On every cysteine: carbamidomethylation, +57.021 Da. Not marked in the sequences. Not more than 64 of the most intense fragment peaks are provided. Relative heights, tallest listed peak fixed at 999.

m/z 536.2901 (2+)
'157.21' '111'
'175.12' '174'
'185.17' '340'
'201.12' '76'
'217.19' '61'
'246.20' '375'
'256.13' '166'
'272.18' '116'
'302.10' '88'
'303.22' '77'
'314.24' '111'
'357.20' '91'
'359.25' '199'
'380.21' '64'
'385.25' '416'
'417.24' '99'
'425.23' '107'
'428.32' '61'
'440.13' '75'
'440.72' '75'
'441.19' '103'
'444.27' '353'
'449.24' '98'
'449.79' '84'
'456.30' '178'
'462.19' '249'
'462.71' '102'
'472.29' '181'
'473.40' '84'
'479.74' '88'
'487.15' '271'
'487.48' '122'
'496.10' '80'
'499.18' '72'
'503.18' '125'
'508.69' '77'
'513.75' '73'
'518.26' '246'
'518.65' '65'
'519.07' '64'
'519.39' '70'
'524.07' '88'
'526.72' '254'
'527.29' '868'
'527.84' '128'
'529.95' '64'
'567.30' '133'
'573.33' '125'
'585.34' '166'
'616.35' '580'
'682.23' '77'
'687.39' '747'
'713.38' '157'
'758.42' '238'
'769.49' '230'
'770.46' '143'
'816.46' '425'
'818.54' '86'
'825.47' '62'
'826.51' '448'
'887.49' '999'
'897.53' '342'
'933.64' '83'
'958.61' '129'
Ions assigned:
887.49	y8
527.29	parent-H2O 2+
687.39	y6
616.35	y5
826.51	b8
816.46	y7
385.25	b4
246.20	y2
444.27	y8 2+
897.53	b9
185.17	b2
359.25	y3
456.30	b5
175.12	y1
585.34	b6
256.13	b3
713.38	b7
567.30	b6-H2O
958.61	y9
487.48	y4
157.21	a2
357.20	a4
479.74	y9 2+
428.32	a5
Leading candidate: LAAEAEQLAR (0.99)
Elemental formula: C45H78N14O16; Theoretical neutral mass: 1070.5720 Da; Error: -5.9 ppm; Source protein: GYF domain-containing protein (AB1Y20_016682, A0AB34IDI7); Order taken from the database: none

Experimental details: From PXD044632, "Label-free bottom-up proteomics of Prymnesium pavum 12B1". The sample under study is from Prymnesium parvum. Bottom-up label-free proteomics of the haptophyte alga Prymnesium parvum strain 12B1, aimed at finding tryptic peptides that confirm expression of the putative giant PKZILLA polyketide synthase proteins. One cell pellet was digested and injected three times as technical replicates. Conditions of this sample: strain: 12B1; material: lyophilized cell pellet; extract: tryptic peptides (urea/SDS lysate). Proteins were proteolysed with trypsin. Peptides were fragmented with CID and the spectra were recorded on Orbitrap Fusion. Fragment masses are of low resolution, good to about 0.5 m/z.